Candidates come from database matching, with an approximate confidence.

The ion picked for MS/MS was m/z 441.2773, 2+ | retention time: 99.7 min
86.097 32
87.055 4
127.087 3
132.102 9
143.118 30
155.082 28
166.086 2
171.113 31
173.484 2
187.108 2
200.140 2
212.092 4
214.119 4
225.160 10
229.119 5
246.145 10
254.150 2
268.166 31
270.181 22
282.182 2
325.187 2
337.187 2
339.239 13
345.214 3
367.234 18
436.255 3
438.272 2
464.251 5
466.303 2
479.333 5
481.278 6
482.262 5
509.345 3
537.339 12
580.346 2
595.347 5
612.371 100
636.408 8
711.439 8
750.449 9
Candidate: GLVPGLVNL
Probability: 0.99
Mods: none
Calculated monoisotopic mass: 880.5382 Da
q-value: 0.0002
Protein: Ubiquitin carboxyl-terminal hydrolase 30 (USP30, Q70CQ3)
Location: 65-73
Species: Homo sapiens
Ion assignments:
- 86.097: L/I immonium
- 87.055: N immonium
- 127.087: int(PG-CO)
- 132.102: y1
- 143.118: a2
- 155.082: int(PG)
- 171.113: b2
- 214.119: int(VN)
- 229.119: y2-NH3
- 246.145: y2
- 254.150: int(VPG)
- 268.166: int(PGL)
- 270.181: b3
- 339.239: a4
- 345.214: y3
- 367.234: b4
- 481.278: int(PGLVN)
- 509.345: a6
- 537.339: b6
- 595.347: y6-NH3
- 612.371: y6
- 636.408: b7
- 711.439: y7
- 750.449: b8

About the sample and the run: Sample: Homo sapiens. Sample details: run type: fraction series; strain: SK-N-MC expressing HLA-A*02:01; material: cells; health: Ewing sarcoma; treatment: untreated; extract: HLA class I peptides (bb7.2 immunoprecipitation); fraction: 4. The peptides under study were measured in the absence of a protease digestion step. Spectra from Orbitrap Fusion.